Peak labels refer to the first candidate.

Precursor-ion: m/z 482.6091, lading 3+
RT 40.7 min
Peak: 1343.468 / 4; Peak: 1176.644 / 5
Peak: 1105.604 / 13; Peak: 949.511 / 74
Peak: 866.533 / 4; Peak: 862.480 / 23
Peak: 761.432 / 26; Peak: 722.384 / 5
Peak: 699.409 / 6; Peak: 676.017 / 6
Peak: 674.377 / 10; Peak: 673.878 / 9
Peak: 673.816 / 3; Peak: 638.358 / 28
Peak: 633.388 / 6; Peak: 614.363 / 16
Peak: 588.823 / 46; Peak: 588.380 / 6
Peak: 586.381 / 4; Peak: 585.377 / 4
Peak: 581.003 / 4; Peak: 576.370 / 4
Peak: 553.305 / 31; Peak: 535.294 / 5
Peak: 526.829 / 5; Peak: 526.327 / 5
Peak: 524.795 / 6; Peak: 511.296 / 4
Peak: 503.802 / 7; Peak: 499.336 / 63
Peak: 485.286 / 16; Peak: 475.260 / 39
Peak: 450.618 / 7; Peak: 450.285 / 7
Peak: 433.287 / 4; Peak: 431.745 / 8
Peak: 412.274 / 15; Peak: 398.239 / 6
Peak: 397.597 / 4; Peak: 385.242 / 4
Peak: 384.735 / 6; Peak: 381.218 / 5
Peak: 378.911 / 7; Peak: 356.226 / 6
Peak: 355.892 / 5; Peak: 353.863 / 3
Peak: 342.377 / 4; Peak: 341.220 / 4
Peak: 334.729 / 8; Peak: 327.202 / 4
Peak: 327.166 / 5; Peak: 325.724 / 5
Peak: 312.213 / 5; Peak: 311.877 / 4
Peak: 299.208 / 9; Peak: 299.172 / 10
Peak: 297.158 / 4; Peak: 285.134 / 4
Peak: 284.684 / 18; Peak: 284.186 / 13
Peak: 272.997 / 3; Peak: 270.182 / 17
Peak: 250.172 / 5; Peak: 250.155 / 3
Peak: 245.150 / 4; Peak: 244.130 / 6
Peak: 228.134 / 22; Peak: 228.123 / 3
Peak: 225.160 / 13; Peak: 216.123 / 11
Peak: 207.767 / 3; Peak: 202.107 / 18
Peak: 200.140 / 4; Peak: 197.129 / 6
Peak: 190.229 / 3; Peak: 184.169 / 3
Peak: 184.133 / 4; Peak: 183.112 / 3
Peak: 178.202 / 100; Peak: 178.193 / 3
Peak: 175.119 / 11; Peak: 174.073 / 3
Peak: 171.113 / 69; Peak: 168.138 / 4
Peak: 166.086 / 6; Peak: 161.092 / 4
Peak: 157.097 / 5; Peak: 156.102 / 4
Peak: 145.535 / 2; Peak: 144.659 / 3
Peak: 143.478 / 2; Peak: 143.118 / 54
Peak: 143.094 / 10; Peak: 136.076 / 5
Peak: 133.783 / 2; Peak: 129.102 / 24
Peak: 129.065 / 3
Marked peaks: y1 (175.119), y4 (499.336), y4++ (250.172), y5 (614.363), y6 (761.432), y6++ (381.218), y7 (862.480), y7++ (431.745), y8 (949.511), y8++ (475.260), y9++ (524.795), y10 (1105.604), y10++ (553.305), y11 (1176.644), y11++ (588.823), y12++ (638.358), y13++ (673.878), b2 (171.113), b3 (270.182), b4 (341.220), b5 (398.239), y5-NH3++ (299.172), a2 (143.118), AG internal (129.065), GV-CO internal (129.102), GV internal (157.097), PV internal (197.129), VAG internal (228.134), GVS internal (244.130), VAGV internal (327.202), y13++ 13C (674.377)
Candidate peptides:
- VAVAGVSTFDPVKR, probability 0.99
Mods: none | Mass error: +1.1 ppm | Share of listed intensity explained: 58% | Neutral mass: 1444.805 Da | Order taken from the database: P11-K13

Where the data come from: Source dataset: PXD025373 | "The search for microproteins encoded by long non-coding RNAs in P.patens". Sample from Physcomitrium patens. Recorded for this sample: material: gametophore; extract: endogenous peptides. Undigested sample; no protease applied. Acquisition: HCD on Q Exactive HF.